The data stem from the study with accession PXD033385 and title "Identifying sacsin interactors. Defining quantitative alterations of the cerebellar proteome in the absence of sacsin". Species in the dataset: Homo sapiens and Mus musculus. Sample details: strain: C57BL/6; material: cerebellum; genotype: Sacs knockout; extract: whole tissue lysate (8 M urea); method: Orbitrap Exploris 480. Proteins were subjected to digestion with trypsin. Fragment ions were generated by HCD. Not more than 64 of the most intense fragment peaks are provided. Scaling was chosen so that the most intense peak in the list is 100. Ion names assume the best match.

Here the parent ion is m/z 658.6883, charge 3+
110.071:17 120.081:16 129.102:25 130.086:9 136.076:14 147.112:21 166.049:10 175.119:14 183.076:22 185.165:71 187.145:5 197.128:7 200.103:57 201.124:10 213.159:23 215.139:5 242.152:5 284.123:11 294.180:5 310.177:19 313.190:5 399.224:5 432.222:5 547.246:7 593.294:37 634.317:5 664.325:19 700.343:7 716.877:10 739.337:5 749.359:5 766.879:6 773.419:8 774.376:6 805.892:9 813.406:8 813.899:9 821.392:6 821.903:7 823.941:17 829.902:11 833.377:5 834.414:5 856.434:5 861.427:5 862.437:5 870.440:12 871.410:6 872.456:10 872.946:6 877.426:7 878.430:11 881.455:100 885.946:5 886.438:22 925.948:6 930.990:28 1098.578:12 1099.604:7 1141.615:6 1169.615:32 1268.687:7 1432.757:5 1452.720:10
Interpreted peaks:
  147.112 y1
  310.177 y2
  593.294 y5
  664.325 y6
  1432.757 y13
  716.877 y13 2+
  773.419 y14 2+
  823.941 y15 2+
  881.455 y16 2+
  930.990 y17 2+
  213.159 b2
  129.102 y1-H2O
  130.086 y1-NH3
  872.456 y16-H2O 2+
  872.946 y16-NH3 2+
  185.165 a2
  187.145 int TI-CO
  197.128 int TI-H2O
  215.139 int TI
  242.152 int AVA
  284.123 int PGE
  136.076 Imm-Y
Rank 1: IVDTIDIVRDAVAPGEYK 99%
Modifications: none
Elemental formula: C88H144N22O29
Monoisotopic mass: 1973.0470 Da
Precursor error: -2.0 ppm
Bonds covered: 9 of 17
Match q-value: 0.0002